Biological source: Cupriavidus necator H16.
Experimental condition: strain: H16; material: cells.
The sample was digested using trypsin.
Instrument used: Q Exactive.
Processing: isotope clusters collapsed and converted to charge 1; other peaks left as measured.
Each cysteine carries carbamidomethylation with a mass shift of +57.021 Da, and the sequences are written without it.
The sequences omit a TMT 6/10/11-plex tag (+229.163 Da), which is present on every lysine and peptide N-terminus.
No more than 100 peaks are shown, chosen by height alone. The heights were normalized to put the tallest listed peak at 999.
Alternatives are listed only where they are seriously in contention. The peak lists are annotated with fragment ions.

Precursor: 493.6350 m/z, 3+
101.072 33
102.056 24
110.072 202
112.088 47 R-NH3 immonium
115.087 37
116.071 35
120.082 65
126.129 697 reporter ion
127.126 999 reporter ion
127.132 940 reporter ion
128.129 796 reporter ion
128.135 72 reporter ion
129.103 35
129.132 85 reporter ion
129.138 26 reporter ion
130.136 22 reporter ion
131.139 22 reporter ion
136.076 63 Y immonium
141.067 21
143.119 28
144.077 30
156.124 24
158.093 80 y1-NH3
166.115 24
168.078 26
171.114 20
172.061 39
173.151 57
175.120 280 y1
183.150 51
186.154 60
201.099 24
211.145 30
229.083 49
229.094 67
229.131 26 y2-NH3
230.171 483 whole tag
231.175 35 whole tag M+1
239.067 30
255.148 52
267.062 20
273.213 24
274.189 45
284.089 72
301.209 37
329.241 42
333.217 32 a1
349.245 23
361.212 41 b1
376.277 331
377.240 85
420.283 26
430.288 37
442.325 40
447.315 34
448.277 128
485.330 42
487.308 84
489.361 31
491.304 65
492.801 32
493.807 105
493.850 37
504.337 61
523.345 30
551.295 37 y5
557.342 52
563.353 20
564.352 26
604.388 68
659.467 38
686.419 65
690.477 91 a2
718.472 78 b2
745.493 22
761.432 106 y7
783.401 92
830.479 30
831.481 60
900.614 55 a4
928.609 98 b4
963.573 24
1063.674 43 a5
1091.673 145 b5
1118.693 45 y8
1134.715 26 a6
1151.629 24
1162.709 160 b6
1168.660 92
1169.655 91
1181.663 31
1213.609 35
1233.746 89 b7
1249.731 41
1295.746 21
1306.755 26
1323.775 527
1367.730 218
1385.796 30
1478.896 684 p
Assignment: MKPIYAAAR (confidence 0.99)
Mods: only the fixed ones
Explained intensity: 61%
Bond coverage: 7 of 8
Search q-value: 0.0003
From protein: Malic enzyme (NAD-binding) (maeA, Q0K6Z3)
Position in protein: 446-454
Organism: Cupriavidus necator
Stretches of unproven order: P3-I4